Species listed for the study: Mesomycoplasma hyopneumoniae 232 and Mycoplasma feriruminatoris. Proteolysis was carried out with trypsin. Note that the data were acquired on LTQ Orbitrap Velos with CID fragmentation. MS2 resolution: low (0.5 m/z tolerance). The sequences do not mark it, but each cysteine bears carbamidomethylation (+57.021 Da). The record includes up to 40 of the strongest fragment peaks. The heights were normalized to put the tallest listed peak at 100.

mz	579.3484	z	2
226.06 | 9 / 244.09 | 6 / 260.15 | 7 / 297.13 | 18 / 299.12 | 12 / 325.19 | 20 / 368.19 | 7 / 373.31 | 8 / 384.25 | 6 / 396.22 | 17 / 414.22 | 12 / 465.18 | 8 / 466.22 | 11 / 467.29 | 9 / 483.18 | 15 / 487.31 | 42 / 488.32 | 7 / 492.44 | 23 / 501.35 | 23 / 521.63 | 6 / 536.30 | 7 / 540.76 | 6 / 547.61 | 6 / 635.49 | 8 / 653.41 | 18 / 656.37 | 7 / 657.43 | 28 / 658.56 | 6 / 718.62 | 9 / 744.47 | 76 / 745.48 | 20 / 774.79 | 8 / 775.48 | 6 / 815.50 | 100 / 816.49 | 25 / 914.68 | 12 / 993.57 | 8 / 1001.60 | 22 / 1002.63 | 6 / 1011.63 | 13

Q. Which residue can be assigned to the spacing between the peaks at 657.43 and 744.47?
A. Between the peaks lies a gap of 87.04, matching serine (S), for which the residue mass is 87.03.

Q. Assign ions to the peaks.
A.
260.15	y2+
373.31	y3+
487.31	y4+
657.43	y6+
744.47	y7+
815.50	y8+
914.68	y9+
1001.60	y10+
244.09	b3+
414.22	b5+
1011.63	b11+
492.44	y10-H2O++
226.06	b3-H2O+
325.19	b4-H2O+
396.22	b5-H2O+
483.18	b6-H2O+
653.41	b8-H2O+
993.57	b11-H2O+
501.35	b6+ or y10++
488.32	y4+ isotope
658.56	y6+ isotope
745.48	y7+ isotope
816.49	y8+ isotope
1002.63	y10+ isotope

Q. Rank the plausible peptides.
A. GVSVASVANLLK (prob. 99%)

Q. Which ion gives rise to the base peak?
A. For m/z 815.50, the assignment is y8+: the last 8 residues (ASVANLLK), charge 1+.

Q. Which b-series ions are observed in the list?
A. b3, b5 and b11.

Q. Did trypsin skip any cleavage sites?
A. Missed sites: 0.